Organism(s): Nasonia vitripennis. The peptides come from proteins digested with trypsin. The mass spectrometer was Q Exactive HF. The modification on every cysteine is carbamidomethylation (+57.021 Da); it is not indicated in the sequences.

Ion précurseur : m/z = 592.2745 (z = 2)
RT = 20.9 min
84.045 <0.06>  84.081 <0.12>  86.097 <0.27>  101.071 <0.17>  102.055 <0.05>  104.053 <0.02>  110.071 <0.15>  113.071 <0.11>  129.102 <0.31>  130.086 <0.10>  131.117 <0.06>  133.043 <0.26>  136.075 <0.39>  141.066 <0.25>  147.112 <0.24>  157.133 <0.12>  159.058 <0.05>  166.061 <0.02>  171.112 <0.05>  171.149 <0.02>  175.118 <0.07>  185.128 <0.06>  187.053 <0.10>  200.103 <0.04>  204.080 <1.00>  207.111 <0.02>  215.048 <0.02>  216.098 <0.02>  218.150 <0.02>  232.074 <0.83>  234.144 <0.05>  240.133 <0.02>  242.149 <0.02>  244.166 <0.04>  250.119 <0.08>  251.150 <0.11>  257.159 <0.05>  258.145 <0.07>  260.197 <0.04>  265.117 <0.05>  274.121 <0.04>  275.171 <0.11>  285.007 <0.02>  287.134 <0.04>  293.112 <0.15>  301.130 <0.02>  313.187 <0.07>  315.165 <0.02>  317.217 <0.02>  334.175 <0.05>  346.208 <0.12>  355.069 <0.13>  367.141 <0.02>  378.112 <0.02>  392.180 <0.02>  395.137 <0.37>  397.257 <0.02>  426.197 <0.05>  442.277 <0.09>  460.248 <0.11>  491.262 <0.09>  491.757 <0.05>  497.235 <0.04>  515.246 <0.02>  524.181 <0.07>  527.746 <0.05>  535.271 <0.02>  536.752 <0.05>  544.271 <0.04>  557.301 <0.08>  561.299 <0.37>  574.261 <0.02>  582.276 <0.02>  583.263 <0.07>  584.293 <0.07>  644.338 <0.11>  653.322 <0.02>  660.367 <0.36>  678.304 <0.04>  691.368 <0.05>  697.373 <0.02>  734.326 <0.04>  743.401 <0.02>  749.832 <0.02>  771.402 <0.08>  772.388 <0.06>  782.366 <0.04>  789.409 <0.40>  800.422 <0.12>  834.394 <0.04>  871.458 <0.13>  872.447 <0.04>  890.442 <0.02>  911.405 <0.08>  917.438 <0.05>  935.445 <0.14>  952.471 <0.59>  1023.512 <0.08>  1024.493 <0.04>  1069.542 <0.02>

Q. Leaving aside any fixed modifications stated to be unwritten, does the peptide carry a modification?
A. No modification to report.

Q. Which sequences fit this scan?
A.
* CAYEVTNAQK	secure

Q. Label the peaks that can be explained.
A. 84.045 (immonium E-H2O) | 84.081 (immonium K-NH3) | 101.071 (immonium Q) | 102.055 (immonium E) | 129.102 (y1-H2O) | 130.086 (y1-NH3) | 133.043 (a1) | 136.075 (immonium Y) | 147.112 (y1) | 200.103 (internal AQ) | 204.080 (a2) | 216.098 (internal TN) | 232.074 (b2) | 257.159 (y2-H2O) | 258.145 (y2-NH3) | 265.117 (internal YE-CO) | 275.171 (y2) | 287.134 (internal TNA) | 293.112 (internal YE) | 315.165 (internal VTN) | 346.208 (y3) | 367.141 (a3) | 392.180 (internal YEV) | 395.137 (b3) | 460.248 (y4) | 524.181 (b4) | 544.271 (y5-NH3) | 561.299 (y5) | 583.263 (prec-H2O²⁺) | 660.367 (y6) | 771.402 (y7-H2O) | 772.388 (y7-NH3) | 789.409 (y7) | 935.445 (y8-NH3) | 952.471 (y8) | 1023.512 (y9)

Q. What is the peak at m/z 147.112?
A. The peak at m/z 147.112 is assigned to y1, which represents the last residue (K), charge 1+.